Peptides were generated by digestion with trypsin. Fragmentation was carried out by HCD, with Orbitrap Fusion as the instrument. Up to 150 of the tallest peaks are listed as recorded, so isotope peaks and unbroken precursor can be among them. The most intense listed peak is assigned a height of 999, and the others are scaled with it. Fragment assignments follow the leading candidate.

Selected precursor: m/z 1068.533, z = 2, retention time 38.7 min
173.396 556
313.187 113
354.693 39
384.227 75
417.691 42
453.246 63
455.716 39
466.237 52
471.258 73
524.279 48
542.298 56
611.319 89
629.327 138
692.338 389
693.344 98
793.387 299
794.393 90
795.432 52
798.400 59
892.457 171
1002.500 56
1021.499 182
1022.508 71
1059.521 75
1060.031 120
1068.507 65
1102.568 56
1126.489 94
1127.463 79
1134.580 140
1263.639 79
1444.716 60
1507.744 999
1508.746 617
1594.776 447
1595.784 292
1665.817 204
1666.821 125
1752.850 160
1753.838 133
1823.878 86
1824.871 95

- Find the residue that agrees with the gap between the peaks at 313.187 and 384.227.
  The two peaks differ by 71.040; this matches alanine (A), residue mass 71.037.

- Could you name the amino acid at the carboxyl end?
  Arginine, i.e. R.

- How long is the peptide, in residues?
  Its length is 20 residues.

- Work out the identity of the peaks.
  466.237	y_4
692.338	y_6 +PE
793.387	y_7 +T
892.457	y_8 +V
1021.499	y_9 +E
1134.580	y_10 +L
1263.639	y_11 +E
1507.744	y_13 +PF
1594.776	y_14 +S
1665.817	y_15 +A
1752.850	y_16 +S
1823.878	y_17 +A
313.187	b_3 +ALQ
384.227	b_4 +A
471.258	b_5 +S
542.298	b_6 +A
629.327	b_7 +S
1002.500	b_10 +PFE
1444.716	b_14
453.246	b_5-H2O
524.279	b_6-H2O
611.319	b_7-H2O
1059.521	precursor-H2O^2+
1060.031	precursor-NH3^2+
693.344	y_6 M+1
794.393	y_7 M+1
1022.508	y_9 M+1
1508.746	y_13 M+1
1595.784	y_14 M+1
1666.821	y_15 M+1
1824.871	y_17 M+1

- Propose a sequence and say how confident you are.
  ALQASASPFELEVTPEGFSR, probability 99%

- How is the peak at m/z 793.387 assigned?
  The peak at m/z 793.387 is the ion y_7, which here means the last 7 residues (TPEGFSR), charge 1+.